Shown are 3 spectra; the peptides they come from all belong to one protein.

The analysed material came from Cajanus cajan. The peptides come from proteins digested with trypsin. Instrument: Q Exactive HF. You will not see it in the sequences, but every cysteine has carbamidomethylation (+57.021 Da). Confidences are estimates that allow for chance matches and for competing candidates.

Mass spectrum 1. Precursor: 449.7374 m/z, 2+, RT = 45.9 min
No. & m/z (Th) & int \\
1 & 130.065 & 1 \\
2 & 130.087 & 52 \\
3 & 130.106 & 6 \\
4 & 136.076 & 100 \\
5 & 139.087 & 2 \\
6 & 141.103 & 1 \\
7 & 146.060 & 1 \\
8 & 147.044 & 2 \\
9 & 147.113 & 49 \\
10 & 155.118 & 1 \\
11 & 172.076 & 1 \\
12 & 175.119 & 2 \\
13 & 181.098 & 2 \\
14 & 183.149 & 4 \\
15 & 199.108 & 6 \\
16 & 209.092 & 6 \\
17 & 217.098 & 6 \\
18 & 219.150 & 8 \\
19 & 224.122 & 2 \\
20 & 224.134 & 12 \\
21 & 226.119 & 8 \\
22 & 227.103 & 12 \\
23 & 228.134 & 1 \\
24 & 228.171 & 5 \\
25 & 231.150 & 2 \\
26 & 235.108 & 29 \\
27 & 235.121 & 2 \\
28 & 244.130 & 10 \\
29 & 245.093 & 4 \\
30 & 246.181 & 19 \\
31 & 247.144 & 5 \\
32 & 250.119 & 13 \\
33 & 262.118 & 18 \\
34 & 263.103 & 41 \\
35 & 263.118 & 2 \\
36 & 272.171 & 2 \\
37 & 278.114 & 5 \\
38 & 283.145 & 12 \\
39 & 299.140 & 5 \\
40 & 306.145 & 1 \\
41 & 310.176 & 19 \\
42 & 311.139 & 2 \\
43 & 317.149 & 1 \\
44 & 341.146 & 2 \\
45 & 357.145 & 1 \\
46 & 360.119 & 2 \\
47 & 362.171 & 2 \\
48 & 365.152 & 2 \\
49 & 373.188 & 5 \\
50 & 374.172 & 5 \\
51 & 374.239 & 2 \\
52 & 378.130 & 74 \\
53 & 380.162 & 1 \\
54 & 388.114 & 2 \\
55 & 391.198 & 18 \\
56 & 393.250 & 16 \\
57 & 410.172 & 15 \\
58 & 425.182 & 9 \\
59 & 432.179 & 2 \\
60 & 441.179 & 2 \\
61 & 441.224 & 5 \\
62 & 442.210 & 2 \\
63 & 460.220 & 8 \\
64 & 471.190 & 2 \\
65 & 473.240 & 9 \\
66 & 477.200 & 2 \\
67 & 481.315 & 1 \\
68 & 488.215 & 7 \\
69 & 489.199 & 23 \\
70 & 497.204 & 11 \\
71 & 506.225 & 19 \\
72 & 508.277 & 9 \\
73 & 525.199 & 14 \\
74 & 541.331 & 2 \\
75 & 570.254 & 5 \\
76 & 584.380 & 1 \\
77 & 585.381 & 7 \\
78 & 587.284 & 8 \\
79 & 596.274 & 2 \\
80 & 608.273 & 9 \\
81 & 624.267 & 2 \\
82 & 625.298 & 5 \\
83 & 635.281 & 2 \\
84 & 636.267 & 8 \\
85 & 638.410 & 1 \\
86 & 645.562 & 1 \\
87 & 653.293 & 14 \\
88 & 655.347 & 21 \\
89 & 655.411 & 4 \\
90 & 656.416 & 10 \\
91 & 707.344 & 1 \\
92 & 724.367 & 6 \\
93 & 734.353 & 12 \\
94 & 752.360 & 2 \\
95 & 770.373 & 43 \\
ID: KDFDFVK
Assignment confidence: 0.99
Assignments: 378.130 int(DFD), 130.087 y_1-NH3, 147.113 y_1, 770.373 y_6, 489.199 b_4-NH3, 655.347 y_5, 506.225 b_4, 246.181 y_2, 391.198 b_3, 393.250 y_3, 410.172 int(FDF), 525.199 int(DFDF), 653.293 b_5, 227.103 b_2-NH3, 734.353 b_6-H2O, 244.130 b_2, 508.277 y_4, 226.119 b_2-H2O, 636.267 b_5-NH3, 488.215 b_4-H2O, 724.367 a_6, 441.224 prec-NH3²⁺, 373.188 b_3-H2O, 374.172 b_3-NH3, 625.298 a_5, 228.171 y_2-H2O, 635.281 b_5-H2O, 752.360 b_6, 362.171 int(DFV)

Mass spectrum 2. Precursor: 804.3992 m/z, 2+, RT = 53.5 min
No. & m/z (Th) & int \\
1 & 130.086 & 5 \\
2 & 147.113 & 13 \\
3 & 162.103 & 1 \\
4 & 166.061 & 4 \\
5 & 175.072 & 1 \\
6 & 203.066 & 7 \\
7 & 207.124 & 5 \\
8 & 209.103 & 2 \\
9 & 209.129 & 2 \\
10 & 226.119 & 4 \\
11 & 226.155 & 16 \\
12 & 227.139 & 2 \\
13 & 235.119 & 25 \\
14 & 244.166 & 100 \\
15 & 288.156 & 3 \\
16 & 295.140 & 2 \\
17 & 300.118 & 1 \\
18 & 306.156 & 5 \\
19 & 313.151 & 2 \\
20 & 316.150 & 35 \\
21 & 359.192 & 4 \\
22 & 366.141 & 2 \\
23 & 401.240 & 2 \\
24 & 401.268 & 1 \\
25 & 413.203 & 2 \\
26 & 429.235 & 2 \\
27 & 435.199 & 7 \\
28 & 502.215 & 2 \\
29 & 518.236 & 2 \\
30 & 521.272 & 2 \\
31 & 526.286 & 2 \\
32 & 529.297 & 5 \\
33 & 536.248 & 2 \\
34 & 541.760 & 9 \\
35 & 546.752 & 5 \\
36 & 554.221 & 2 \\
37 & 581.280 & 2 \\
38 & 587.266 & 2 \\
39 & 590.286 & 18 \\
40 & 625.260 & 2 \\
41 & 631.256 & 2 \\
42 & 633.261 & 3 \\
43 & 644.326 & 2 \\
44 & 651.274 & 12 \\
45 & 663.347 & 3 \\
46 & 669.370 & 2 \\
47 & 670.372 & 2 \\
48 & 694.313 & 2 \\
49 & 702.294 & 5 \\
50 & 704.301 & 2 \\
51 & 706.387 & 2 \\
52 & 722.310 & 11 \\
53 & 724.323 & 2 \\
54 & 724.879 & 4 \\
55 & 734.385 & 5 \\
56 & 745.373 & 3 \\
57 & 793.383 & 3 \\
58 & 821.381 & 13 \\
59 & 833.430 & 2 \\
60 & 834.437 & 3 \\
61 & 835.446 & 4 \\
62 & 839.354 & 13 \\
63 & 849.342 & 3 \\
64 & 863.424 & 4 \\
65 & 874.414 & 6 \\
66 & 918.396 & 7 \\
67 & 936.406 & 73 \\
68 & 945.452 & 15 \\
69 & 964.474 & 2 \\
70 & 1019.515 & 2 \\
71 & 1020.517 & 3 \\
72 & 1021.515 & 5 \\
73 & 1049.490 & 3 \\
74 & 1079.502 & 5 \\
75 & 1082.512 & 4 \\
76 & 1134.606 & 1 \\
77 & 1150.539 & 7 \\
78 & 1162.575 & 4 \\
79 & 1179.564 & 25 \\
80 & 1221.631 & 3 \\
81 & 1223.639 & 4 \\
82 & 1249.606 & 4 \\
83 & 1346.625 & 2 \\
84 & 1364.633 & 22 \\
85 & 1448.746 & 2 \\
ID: SDLLPHAETDAVDPK
Assignment confidence: 0.99
Assignments: 244.166 y_2, 316.150 b_3, 1179.564 y_11, 235.119 int(PH), 1364.633 b_13, 590.286 y_11²⁺, 226.155 y_2-H2O, 945.452 y_9, 147.113 y_1, 651.274 int(PHAETD), 541.760 y_10²⁺, 203.066 b_2, 435.199 int(PHAE), 1150.539 b_11, 874.414 y_8, 207.124 int(PH-CO), 1079.502 b_10, 306.156 int(PHA), 734.385 b_7, 529.297 y_5, 130.086 y_1-NH3, 1082.512 y_10, 359.192 y_3, 863.424 b_8, 1249.606 b_12, 288.156 a_3, 663.347 b_6, 745.373 y_7, 536.248 int(PHAET), 706.387 a_7, 429.235 b_4, 1346.625 b_13-H2O, 227.139 y_2-NH3, 644.326 y_6, 209.103 int(HA), 581.280 y_11-H2O²⁺, 526.286 b_5, 964.474 b_9, 401.240 a_4, 175.072 a_2

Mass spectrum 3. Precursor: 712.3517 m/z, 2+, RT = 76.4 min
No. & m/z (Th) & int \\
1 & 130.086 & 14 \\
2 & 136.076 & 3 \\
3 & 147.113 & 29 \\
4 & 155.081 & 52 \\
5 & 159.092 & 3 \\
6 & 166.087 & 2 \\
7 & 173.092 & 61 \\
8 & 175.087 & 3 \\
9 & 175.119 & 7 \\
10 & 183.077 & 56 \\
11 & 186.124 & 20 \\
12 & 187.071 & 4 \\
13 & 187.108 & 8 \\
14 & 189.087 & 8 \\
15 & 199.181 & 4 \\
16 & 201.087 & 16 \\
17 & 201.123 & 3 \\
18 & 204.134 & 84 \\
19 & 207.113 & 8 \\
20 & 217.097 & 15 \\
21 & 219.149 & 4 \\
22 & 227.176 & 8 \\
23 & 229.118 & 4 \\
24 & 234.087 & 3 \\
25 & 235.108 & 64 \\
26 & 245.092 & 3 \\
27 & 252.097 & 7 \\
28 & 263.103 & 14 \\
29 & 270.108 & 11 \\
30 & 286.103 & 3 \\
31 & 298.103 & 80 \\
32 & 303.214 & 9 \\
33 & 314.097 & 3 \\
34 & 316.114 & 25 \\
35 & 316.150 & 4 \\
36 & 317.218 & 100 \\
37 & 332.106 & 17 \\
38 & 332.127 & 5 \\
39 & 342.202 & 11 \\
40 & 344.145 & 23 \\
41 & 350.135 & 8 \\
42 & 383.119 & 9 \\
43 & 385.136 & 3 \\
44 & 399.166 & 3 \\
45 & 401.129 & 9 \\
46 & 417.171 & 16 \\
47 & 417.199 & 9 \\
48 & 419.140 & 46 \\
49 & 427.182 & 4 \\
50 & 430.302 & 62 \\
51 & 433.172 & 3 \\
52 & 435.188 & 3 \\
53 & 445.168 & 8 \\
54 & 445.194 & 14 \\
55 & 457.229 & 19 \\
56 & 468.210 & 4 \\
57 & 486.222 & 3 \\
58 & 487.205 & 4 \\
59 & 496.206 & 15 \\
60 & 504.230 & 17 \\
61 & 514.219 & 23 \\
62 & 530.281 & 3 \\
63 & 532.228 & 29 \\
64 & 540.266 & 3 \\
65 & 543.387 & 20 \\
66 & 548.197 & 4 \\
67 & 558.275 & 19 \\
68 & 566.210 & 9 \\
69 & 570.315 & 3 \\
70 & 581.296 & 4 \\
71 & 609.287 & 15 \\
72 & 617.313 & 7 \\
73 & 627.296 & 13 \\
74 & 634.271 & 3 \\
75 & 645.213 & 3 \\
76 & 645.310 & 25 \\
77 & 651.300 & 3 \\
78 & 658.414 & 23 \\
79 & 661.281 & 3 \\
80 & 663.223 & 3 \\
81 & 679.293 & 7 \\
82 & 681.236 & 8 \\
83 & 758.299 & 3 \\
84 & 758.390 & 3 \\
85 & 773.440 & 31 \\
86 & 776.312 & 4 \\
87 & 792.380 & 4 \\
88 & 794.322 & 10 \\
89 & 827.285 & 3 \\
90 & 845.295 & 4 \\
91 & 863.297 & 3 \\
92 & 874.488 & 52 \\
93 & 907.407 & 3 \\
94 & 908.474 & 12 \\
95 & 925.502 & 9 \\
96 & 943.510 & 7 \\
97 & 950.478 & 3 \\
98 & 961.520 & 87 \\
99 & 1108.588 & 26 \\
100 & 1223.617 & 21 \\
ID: EADFSTDDIILGK
Assignment confidence: 0.99
Assignments: 317.218 y_3, 961.520 y_9, 204.134 y_2, 298.103 b_3-H2O, 235.108 int(FS), 430.302 y_4, 173.092 a_2, 183.077 b_2-H2O, 874.488 y_8, 419.140 int(STDD), 773.440 y_7, 147.113 y_1, 1108.588 y_10, 316.114 b_3, 658.414 y_6, 344.145 int(DDI), 1223.617 y_11, 543.387 y_5, 186.124 y_2-H2O, 457.229 int(DDII), 201.087 b_2, 217.097 int(FS-H2O), 263.103 int(DF), 445.194 int(TDDI), 130.086 y_1-NH3, 342.202 int(DII), 350.135 int(DFS), 445.168 b_4-H2O, 227.176 int(II), 207.113 int(FS-CO), 187.108 y_2-NH3, 189.087 int(ST), 943.510 y_9-H2O, 332.127 int(DFS-H2O), 229.118 int(DI), 199.181 int(II-CO), 187.071 int(AD), 201.123 int(DI-CO)

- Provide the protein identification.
  NAD-dependent epimerase/dehydratase domain-containing protein (KK1_010573, A0A151TWC4).

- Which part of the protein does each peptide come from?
  KDFDFVK (118-124), SDLLPHAETDAVDPK (171-185), EADFSTDDIILGK (362-374).

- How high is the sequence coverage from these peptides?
  35 of 379 residues, which is 9%.